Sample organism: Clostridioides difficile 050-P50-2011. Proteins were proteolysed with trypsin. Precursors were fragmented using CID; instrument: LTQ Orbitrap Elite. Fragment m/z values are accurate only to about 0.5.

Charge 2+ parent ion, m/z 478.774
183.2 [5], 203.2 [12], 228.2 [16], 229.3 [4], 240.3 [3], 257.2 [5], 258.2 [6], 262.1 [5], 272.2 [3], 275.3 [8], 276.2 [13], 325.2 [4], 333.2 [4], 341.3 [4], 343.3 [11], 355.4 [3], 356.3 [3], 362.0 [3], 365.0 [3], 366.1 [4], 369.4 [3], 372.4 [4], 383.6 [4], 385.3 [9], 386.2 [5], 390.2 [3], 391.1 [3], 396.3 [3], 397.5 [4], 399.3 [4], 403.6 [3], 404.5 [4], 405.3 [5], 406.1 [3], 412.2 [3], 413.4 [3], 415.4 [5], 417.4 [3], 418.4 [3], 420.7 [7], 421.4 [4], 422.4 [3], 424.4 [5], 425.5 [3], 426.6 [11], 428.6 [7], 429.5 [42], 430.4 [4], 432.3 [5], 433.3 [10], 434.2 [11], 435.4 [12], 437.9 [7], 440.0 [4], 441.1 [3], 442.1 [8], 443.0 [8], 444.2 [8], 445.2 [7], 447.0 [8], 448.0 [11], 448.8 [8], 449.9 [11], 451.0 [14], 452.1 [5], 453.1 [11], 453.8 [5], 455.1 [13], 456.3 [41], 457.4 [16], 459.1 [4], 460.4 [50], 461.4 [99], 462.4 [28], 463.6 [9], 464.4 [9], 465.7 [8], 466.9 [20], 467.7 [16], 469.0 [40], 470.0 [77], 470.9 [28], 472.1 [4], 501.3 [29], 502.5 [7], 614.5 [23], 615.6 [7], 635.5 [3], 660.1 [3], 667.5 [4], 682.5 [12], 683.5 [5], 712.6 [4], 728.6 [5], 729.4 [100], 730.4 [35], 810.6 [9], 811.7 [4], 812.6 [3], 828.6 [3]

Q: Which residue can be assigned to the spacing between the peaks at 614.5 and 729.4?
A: The match is aspartate (D): gap 114.9, residue mass 115.0.

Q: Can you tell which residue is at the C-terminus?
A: K, lysine.

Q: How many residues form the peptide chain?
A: 8 residues in total.

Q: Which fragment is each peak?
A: 275.3 y2 | 501.3 y4 | 614.5 y5 | 729.4 y6 | 429.5 y7^2 | 228.2 b2 | 343.3 b3 | 456.3 b4 | 682.5 b6 | 810.6 b7 | 257.2 y2-H2O | 258.2 y2-NH3 | 325.2 b3-H2O | 470.0 precursor-H2O^2 | 457.4 b4 isotope | 502.5 y4 isotope | 615.6 y5 isotope | 683.5 b6 isotope | 730.4 y6 isotope | 811.7 b7 isotope

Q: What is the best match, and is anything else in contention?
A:
* VKDLPEQK	0.99

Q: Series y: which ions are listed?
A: y2, y4, y5, y6 and y7.

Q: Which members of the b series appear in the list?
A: b2, b3, b4, b6 and b7.

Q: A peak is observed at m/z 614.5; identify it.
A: Ion y5 is the peak at m/z 614.5: the last 5 residues (LPEQK), charge 1+.